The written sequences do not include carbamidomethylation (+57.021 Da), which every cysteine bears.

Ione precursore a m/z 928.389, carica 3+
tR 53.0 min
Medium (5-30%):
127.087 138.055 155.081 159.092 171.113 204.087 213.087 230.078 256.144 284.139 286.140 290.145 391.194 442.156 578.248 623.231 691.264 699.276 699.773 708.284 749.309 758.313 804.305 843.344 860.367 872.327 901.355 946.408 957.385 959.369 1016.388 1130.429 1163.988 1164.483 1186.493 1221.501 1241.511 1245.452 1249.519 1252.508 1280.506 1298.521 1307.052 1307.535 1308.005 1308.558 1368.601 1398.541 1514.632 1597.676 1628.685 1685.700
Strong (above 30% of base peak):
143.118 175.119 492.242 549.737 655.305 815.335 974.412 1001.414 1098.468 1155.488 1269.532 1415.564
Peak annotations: 175.119 -> y1; 290.145 -> y2; 391.194 -> y3; 492.242 -> y4; 655.305 -> y5; 815.335 -> y6; 1001.414 -> y7; 1098.468 -> y8; 549.737 -> y8^2; 1155.488 -> y9; 578.248 -> y9^2; 1269.532 -> y10; 1368.601 -> y11; 1597.676 -> y13; 1163.988 -> y19^2; 1249.519 -> y21^2; 171.113 -> b2; 286.140 -> b3; 860.367 -> b8; 974.412 -> b9; 1186.493 -> b11; 1415.564 -> b13; 708.284 -> b13^2; 1514.632 -> b14; 1628.685 -> b15; 1685.700 -> b16; 843.344 -> b16^2; 1252.508 -> y10-NH3; 1298.521 -> y22-NH3^2; 957.385 -> b9-NH3; 1398.541 -> b13-NH3; 699.276 -> b13-H2O^2; 699.773 -> b13-NH3^2; 749.309 -> b14-NH3^2; 143.118 -> a2; 127.087 -> int GP-CO; 155.081 -> int GP; 213.087 -> int PD; 230.078 -> int DN; 256.144 -> int PW-CO; 284.139 -> int PW; 442.156 -> int PDND; 159.092 -> imm W; 1164.483 -> y19^2 isotope
Best hit: GLDGNSCRNPDNDVNGPWCYTTDR, 99%
PTMs: only the fixed ones; Matched intensity: 85%; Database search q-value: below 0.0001; Protein: Plasminogen (plg, A0A8C4EPU0); Location: 537-560; Measured neutral mass: 2782.145 Da; Residues whose order the peaks leave open: G1-L2, G4-N5, S6-R8, P10-D11, N12-D13

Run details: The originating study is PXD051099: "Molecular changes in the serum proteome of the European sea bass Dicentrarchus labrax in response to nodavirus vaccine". The sample analysed here came from Dicentrarchus labrax. Experimental condition: material: blood serum. Proteins were subjected to digestion with trypsin. Instrument: Orbitrap Exploris 480.